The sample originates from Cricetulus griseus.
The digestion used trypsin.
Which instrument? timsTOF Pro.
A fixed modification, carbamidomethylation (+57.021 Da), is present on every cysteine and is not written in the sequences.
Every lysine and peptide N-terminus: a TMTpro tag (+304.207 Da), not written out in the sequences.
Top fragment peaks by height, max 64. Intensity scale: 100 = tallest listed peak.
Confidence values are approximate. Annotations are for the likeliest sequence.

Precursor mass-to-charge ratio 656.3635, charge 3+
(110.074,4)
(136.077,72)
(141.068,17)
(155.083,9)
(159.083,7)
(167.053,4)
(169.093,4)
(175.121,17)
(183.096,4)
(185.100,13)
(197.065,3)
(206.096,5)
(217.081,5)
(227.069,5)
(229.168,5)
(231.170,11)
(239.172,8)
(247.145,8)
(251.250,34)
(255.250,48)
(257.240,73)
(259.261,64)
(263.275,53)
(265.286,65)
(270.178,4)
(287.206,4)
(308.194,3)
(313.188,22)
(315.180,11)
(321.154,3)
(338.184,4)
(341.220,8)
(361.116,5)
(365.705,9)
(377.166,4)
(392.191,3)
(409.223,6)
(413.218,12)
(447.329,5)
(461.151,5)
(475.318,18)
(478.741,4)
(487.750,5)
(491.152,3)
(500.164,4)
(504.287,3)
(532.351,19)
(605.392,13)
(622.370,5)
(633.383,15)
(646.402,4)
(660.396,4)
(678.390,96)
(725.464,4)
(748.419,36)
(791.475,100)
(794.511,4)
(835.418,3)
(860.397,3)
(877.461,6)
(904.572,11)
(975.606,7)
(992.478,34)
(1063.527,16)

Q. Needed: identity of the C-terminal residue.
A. Arginine, i.e. R.

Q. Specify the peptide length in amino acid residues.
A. A total of 16 residues.

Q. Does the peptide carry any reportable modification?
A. No.

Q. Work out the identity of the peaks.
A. {"175.121": "y1 +R", "338.184": "y2 +Y", "409.223": "y3 +A", "678.390": "y6 +GVL", "791.475": "y7 +I", "904.572": "y8 +I", "975.606": "y9 +A", "475.318": "b2 +GL", "532.351": "b3 +G", "633.383": "b4 +T", "748.419": "b5 +D", "877.461": "b6 +E", "992.478": "b7 +D", "1063.527": "b8 +A", "321.154": "y2-NH3", "392.191": "y3-NH3", "447.329": "a2", "605.392": "a4", "217.081": "int(TD)", "341.220": "int(GVLA)", "461.151": "int(TDED)", "136.077": "Imm-Y"}

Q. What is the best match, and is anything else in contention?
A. GLGTDEDAIIGVLAYR
Estimated confidence: 0.99

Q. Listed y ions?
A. y1, y2, y3, y6, y7, y8 and y9.

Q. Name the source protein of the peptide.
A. Annexin (Anxa4, A0A8C2LTE8), residues 29 to 44.